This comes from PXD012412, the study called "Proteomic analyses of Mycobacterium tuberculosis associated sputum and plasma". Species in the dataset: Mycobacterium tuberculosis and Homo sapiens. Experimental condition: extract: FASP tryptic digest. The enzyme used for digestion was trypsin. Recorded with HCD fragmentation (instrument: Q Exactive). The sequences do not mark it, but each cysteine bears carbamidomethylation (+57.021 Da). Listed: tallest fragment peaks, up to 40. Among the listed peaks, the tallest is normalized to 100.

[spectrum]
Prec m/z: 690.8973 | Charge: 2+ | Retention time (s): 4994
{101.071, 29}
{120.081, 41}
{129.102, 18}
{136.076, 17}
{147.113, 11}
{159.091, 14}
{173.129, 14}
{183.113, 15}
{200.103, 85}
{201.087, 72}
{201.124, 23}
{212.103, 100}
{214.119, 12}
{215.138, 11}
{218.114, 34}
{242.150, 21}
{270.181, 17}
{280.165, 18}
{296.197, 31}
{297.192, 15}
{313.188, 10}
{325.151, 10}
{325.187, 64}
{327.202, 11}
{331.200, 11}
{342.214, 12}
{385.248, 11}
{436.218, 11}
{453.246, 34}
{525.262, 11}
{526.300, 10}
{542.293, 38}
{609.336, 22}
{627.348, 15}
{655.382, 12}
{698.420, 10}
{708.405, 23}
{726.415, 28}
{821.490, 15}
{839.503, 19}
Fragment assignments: {"218.114": "y2", "331.200": "y3", "542.293": "y5", "655.382": "y6", "201.124": "b2", "385.248": "b4", "627.348": "b7", "726.415": "b8", "839.503": "b9", "200.103": "y2-H2O", "201.087": "y2-NH3", "313.188": "y3-H2O", "525.262": "y5-NH3", "183.113": "b2-H2O", "296.197": "b3-H2O", "609.336": "b7-H2O", "708.405": "b8-H2O", "821.490": "b9-H2O", "173.129": "a2", "698.420": "a8", "212.103": "internal PN", "214.119": "internal GGV", "215.138": "internal TI", "242.150": "internal IQ", "270.181": "internal GVL", "325.187": "internal LPN", "327.202": "internal GGVL", "453.246": "internal PNIQ", "101.071": "Q immonium"}
Call: VTIAQGGVLPNIQA
Est. probability: 0.99
Mods: none | Elemental formula: C61H105N17O19 | Precursor mass error: +2.0 ppm | Matched intensity: 82% | Bond coverage: 7 of 13 | Precursor neutral mass: 1379.780 Da | Order not fixed by the main ion series: V1-T2, I3-A4, Q5-G7, P10-N11, Q13-A14